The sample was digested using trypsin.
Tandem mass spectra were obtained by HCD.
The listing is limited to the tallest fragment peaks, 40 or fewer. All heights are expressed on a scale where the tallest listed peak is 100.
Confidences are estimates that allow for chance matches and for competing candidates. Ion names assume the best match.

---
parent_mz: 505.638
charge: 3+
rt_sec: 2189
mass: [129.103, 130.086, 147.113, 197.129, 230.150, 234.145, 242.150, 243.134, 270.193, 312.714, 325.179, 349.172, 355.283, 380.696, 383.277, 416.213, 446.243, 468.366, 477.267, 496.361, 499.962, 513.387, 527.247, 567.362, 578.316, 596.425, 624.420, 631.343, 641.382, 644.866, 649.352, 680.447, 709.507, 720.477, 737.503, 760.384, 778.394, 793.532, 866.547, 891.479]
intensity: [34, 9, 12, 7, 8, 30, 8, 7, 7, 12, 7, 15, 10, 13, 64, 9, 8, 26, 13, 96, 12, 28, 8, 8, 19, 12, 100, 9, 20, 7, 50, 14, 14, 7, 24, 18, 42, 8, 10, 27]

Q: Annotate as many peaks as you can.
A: 129.103 (y1-H2O) | 130.086 (y1-NH3) | 147.113 (y1) | 230.150 (internal-TK) | 234.145 (y2) | 242.150 (internal-LQ) | 243.134 (internal-LE) | 270.193 (b2) | 312.714 (b5++) | 325.179 (y6++) | 349.172 (y3) | 355.283 (a3) | 380.696 (y7-H2O++) | 383.277 (b3) | 416.213 (internal-ATKN(+0.98)) | 446.243 (y8++) | 468.366 (a4) | 477.267 (y4) | 496.361 (b4) | 499.962 (precursor-NH3+++) | 578.316 (y5) | 596.425 (a5) | 624.420 (b5) | 631.343 (y6-H2O) | 641.382 (b11++) | 649.352 (y6) | 709.507 (a6) | 720.477 (b6-NH3) | 737.503 (b6) | 760.384 (y7-H2O) | 778.394 (y7) | 866.547 (b7) | 891.479 (y8)

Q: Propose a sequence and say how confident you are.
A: RLLLQLEATKN(+0.98)SK, 90%

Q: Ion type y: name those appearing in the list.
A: y1, y2, y3, y4, y5, y6, y7 and y8.